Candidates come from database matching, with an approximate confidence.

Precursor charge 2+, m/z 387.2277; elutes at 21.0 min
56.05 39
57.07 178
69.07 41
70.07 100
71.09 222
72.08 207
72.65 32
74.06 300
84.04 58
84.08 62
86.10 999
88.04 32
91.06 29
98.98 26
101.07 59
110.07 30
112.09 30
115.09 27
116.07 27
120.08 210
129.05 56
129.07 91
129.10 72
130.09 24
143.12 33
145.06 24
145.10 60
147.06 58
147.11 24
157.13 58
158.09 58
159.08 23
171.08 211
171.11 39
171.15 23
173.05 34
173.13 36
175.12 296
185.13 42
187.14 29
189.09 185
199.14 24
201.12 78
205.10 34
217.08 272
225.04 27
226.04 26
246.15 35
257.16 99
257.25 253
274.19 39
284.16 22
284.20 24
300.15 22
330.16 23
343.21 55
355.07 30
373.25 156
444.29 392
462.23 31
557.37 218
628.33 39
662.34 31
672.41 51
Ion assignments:
175.12  y1
274.19  y2
373.25  y3
444.29  y4
557.37  y5
672.41  y6
217.08  b2
330.16  b3
158.09  y1-NH3
257.16  y2-NH3
74.06  a1
189.09  a2
143.12  internal-AV-CO
157.13  internal-IA-CO
171.11  internal-AV
171.15  internal-VV-CO
185.13  internal-IA
199.14  internal-VV
284.20  internal-IAV
300.15  internal-DIA
72.08  immonium V
86.10  immonium L/I
88.04  immonium D
112.09  immonium R-NH3
Top hit: TDIAVVR, 99%
Modifications: none | Monoisotopic mass: 772.4443 Da | Precursor mass error: -4.5 ppm | Share of listed intensity explained: 59% | Bond coverage: 6 of 6 | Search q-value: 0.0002 | Source protein: Putative periplasmic serine endoprotease DegP-like (NITMOv2_3472, A0A0K2GG75) | Location: 179-185 | Taxon: Nitrospira moscoviensis | Measured neutral mass: 772.441 Da | Residues the ladder does not order: none

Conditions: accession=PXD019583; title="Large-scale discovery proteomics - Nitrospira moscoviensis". The sample derives from Nitrospira moscoviensis. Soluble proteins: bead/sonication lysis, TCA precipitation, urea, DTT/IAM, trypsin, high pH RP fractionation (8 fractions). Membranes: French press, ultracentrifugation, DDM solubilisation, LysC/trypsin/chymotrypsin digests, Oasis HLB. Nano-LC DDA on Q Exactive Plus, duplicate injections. Proteolysis was carried out with trypsin.